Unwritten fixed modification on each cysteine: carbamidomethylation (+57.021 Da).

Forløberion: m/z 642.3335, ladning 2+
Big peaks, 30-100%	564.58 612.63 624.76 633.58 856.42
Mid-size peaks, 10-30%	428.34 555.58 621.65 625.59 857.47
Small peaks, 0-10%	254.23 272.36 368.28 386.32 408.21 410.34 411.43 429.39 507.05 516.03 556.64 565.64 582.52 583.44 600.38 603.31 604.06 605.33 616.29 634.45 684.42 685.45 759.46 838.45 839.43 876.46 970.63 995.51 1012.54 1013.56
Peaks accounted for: 272.36 -> y2 | 428.34 -> y3 | 600.38 -> y5 | 684.42 -> b6 | 856.42 -> b8 | 1012.54 -> b9 | 555.58 -> b10++ | 254.23 -> y2-H2O | 410.34 -> y3-H2O | 838.45 -> b8-H2O | 633.58 -> precursor-H2O++ | 429.39 -> y3 isotope | 685.45 -> b6 isotope | 857.47 -> b8 isotope | 1013.56 -> b9 isotope
Sequences that fit: {"GPPRFEGDRPR": "99%"}
Mods: none
Elemental formula: C55H86N20O16
Matched intensity: 49%
Order not shown by the fragments: G1-E6, G7-D8

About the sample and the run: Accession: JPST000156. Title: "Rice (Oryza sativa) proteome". Origin (species): Oryza sativa. Recorded for this sample: material: undifferentiated cultured cells; extract: tryptic digest. Digestion protease: trypsin. MS/MS acquired on LTQ Orbitrap. Expect fragment mass errors of up to 0.5 m/z.